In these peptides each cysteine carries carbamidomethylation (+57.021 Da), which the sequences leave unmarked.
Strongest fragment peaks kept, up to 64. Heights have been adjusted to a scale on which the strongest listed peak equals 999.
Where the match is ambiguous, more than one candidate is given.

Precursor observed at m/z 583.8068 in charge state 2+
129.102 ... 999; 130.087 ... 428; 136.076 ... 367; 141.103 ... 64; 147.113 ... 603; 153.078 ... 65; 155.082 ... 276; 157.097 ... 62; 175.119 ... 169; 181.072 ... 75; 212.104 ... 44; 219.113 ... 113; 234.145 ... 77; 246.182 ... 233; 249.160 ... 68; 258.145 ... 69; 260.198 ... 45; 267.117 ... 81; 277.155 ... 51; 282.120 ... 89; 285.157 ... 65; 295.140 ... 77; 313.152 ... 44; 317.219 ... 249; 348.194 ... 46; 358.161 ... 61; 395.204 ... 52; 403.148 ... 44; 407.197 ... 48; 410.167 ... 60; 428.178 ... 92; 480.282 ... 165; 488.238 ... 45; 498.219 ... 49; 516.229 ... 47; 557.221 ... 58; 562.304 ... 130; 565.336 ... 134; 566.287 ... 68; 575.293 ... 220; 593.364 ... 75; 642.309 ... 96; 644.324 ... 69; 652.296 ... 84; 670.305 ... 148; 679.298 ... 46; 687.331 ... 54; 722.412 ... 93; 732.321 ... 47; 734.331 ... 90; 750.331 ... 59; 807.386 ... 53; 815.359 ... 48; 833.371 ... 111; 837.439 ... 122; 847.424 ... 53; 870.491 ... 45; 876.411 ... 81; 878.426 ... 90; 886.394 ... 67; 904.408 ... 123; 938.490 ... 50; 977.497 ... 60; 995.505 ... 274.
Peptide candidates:
#1 [Carbamyl]-KGTDELYAVK 99%
Formula: C51H83N13O18
Theoretical neutral mass: 1165.5979 Da
Protein's organism: Homo sapiens
Measured neutral mass: 1165.599 Da
Fragment assignments:
129.102	y(1)-H2O
130.087	y(1)-NH3
136.076	Y immonium
147.113	y(1)
212.104	b(2)-NH3
246.182	y(2)
249.160	LY-CO internal
277.155	LY internal
313.152	b(3)-NH3
317.219	y(3)
348.194	LYA internal
358.161	DEL internal
403.148	GTDE internal
428.178	b(4)-NH3
480.282	y(4)
557.221	b(5)-NH3
575.293	precursor-NH3(2+)
593.364	y(5)
670.305	b(6)-NH3
687.331	b(6)
722.412	y(6)
833.371	b(7)-NH3
837.439	y(7)
904.408	b(8)-NH3
938.490	y(8)
977.497	y(9)-H2O
995.505	y(9)

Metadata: Sampled organism(s): Homo sapiens. Recorded for this sample: clinical group: histologically normal; time: adult; material: CD4+ T cells; extract: basic reversed-phase peptide fractionation; method: basic reversed-phase fractionation, LTQ Orbitrap Elite; fraction: 24. The protease used was trypsin. Tandem mass spectra were obtained by HCD.